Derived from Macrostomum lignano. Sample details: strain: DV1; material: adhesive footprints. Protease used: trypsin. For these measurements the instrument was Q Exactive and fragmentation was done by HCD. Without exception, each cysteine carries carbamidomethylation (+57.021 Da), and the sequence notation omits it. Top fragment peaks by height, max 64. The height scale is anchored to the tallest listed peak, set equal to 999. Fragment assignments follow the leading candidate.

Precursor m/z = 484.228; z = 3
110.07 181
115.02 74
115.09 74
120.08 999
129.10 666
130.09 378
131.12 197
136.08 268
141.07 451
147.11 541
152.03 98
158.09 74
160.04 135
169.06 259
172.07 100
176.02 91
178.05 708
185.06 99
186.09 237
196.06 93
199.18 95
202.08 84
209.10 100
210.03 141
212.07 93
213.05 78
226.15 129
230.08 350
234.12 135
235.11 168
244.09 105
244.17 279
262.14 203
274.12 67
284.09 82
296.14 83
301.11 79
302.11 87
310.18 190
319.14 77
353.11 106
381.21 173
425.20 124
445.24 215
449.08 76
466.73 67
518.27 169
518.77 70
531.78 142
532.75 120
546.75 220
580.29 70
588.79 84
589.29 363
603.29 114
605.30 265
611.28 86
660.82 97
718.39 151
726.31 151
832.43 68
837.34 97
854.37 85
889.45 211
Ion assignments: 147.11: y1; 310.18: y2; 381.21: y3; 518.27: y4; 605.30: y5; 718.39: y6; 832.43: y7; 889.45: y8; 518.77: y9++; 186.09: b2; 301.11: b3; 129.10: y1-H2O; 130.09: y1-NH3; 169.06: b2-NH3; 284.09: b3-NH3; 158.09: a2; 296.14: int. SHA; 319.14: int. NFG; 110.07: Imm-H; 120.08: Imm-F; 136.08: Imm-Y
Peptide call: ANDNFGNLSHAYK
Confidence: 99%
Elemental formula: C63H91N19O21 | Monoisotopic mass: 1449.6637 Da | Matched intensity: 45% | Backbone bonds with an ion: 11 of 12 | Observed mass: 1449.662 Da | Order not fixed by the main ion series: A1-N2
Probable co-eluting peptide: IQDWYDK, 2+, precursor 484.23. Ions: 262.14: y2; 425.20: y3; 611.28: y4; 726.31: y5; 854.37: y6